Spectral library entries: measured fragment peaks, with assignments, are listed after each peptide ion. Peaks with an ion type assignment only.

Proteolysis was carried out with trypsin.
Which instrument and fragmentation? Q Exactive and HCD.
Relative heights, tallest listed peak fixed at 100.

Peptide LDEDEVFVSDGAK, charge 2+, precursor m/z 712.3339
102.055	19	imm. E
120.081	13	imm. F
129.102	33	y1-H2O+
130.086	14	y1-NH3+
147.113	27	y1+
201.123	60	a2+
217.082	15	internal DE-CO
218.150	7	y2+
219.149	8	internal VF-CO
227.066	12	internal DE-H2O
229.118	99	b2+
245.077	65	internal DE
247.144	9	internal VF
258.145	89	y3-NH3+
260.088	7	internal SDG
275.171	55	y3+
331.125	7	internal SDGA
340.150	6	b3-H2O+
344.145	17	internal DEV
356.109	14	internal EDE-H2O
358.160	17	b3+
360.103	22	internal DED
374.119	13	internal EDE
376.187	10	internal EVF
390.198	16	y4+
455.177	15	b4-H2O+
473.187	18	b4+
477.230	76	y5+
489.146	16	internal DEDE
491.215	6	internal DEVF
576.299	43	y6+
602.230	8	b5+
723.367	100	y7+
822.435	45	y8+
933.469	6	y9-H2O+
951.478	21	y9+
1066.505	29	y10+
1195.547	21	y11+
1310.574	20	y12+
P(correct): 0.99

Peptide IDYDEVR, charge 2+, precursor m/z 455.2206
72.081	2	imm. V
86.097	100	imm. L/I
136.076	12	imm. Y
158.092	2	y1-NH3+
175.119	8	y1+
201.123	13	a2+
229.118	9	b2+
245.077	2	internal DE
251.103	2	internal DY-CO
257.161	2	y2-NH3+
274.187	10	y2+
279.097	2	internal DY
394.124	1	internal DYD
403.230	8	y3+
408.139	1	internal YDE
518.257	6	y4+
681.320	18	y5+
778.335	1	y6-H2O+
796.346	17	y6+
P(correct): 0.99

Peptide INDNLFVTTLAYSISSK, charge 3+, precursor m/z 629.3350
130.086	27	y1-NH3+
136.076	71	imm. Y
147.113	43	y1+
228.134	24	b2+
234.144	30	y2+
304.128	14	internal AYS-H2O
321.176	62	y3+
322.139	15	internal AYS
343.161	22	b3+
344.120	16	internal NDN
375.203	13	internal NLF
434.261	20	y4+
457.203	37	b4+
521.292	40	y5+
570.288	26	b5+
684.355	72	y6+
700.332	15	b6-NH3+
717.357	25	b6+
755.392	100	y7+
868.476	36	y8+
969.522	17	y9+
1070.569	18	y10+
P(correct): 0.99

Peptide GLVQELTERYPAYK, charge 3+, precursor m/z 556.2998
129.102	20	y1-H2O+
130.086	17	y1-NH3+
136.076	36	imm. Y
143.118	100	a2+
147.113	30	y1+
169.097	3	internal PA
171.113	46	b2+
215.139	6	internal LT
228.134	23	internal VQ
230.113	7	internal QE-CO
240.098	5	internal QE-H2O
258.108	9	internal QE
270.181	7	b3+
292.165	4	y2-H2O+
310.176	28	y2+
357.177	9	internal VQE
381.213	3	y3+
478.266	12	y4+
514.265	7	y8++
570.806	12	y9++
626.322	7	y10-H2O++
635.327	28	y10++
641.329	4	y5+
690.351	15	y11-H2O++
690.846	39	y11-NH3++
699.356	31	y11++
748.890	25	y12++
797.430	6	y6+
926.473	6	y7+
1027.521	16	y8+
1140.604	15	y9+
1269.647	14	y10+
P(correct): 0.99